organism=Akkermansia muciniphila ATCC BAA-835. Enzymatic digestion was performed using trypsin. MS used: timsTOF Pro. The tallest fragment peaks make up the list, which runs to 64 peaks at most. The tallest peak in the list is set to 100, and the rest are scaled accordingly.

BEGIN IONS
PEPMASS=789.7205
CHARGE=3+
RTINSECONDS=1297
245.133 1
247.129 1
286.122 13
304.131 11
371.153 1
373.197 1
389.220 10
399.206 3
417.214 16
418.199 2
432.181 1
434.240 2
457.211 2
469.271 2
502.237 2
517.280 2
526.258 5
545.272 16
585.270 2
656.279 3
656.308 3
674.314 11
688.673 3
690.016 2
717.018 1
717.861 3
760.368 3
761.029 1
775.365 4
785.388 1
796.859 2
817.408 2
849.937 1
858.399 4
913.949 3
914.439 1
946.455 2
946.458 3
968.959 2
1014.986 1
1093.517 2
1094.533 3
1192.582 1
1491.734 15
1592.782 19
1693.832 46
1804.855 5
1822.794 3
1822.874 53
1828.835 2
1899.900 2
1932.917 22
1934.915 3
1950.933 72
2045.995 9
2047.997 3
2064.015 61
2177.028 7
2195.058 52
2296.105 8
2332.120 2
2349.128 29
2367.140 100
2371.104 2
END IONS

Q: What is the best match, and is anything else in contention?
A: ATMLQETTGELVFEVDRDANK (very strong, 99%)

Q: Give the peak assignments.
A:
286.122: b3-H2O
304.131: b3
389.220: a4
399.206: b4-H2O
417.214: b4
457.211: internal RDAN
517.280: a5
545.272: b5
656.308: b6-H2O
674.314: b6
688.673: y18^3
717.861: y12^2
775.365: b7
817.408: y7
858.399: b8-H2O
946.458: y8
1093.517: y9
1192.582: y10
1491.734: y13
1592.782: y14
1693.832: y15
1804.855: y16-H2O
1822.874: y16
1932.917: y17-H2O
1950.933: y17
2045.995: y18-H2O
2064.015: y18
2177.028: y19-H2O
2195.058: y19
2296.105: y20
2367.140: precursor